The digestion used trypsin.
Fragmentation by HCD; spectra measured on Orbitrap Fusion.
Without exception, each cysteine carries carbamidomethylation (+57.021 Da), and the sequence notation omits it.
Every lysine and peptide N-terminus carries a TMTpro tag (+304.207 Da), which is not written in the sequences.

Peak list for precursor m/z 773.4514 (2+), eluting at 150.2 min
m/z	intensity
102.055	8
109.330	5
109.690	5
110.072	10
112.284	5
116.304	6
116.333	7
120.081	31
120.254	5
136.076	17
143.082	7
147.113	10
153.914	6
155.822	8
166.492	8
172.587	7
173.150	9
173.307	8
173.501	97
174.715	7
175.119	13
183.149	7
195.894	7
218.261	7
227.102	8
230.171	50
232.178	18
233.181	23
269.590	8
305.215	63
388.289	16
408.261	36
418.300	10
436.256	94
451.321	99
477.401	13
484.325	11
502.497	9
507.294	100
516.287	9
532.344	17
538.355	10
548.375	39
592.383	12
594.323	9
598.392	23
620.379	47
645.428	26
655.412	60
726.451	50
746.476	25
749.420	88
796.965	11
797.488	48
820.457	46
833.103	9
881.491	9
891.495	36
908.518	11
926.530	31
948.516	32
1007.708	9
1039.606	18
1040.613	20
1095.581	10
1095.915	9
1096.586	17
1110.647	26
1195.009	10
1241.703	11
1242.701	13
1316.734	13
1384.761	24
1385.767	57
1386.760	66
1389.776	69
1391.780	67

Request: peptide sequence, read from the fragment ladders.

For precursor m/z 773.4514 and charge 2+: neutral mass 1544.888 Da.

The y ladder begins at 19.018 (water plus a proton) and is read from the C-terminus:
y1 451.321: +432.303 = K(+304.21)
y2 598.392: +147.071 = F
y3 655.412: +57.020 = G
y4 726.451: +71.039 = A
y5 797.488: +71.037 = A
y6 926.530: +129.042 = E
y7 1039.606: +113.076 = L/I
y8 1110.647: +71.041 = A
The whole peptide (MH+) lies 435.25 above the last y ion, matching M with the terminal +304.21

b fragments, read from the N-terminus, starting with one proton (1.007):
b1 436.256: +435.249 = M with the terminal +304.21
b2 507.294: +71.038 = A
b3 620.379: +113.085 = L/I
b4 749.420: +129.041 = E
b5 820.457: +71.037 = A
b6 891.495: +71.038 = A
b7 948.516: +57.021 = G
b8 1095.581: +147.065 = F
Delta (MH+ - H2O - last b): 432.30 = K(+304.21)

The peptide comes out as MAIEAAGFK, calculated mass 1544.888 Da. Note that the steps do not separate L from I.

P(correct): 0.99
Annotation: Imm-E at 102.055, Imm-F at 120.081, int(AA) at 143.082, intact tag at 305.215, a1 at 408.261, b1 at 436.256, y1 at 451.321, b2 at 507.294, a3 at 592.383, y2 at 598.392, b3 at 620.379, y3 at 655.412, y4 at 726.451, b4 at 749.420, y5 at 797.488, b5 at 820.457, b6 at 891.495, y6-H2O at 908.518, y6 at 926.530, b7 at 948.516, y7 at 1039.606, y7 M+1 at 1040.613, b8 at 1095.581, y8 at 1110.647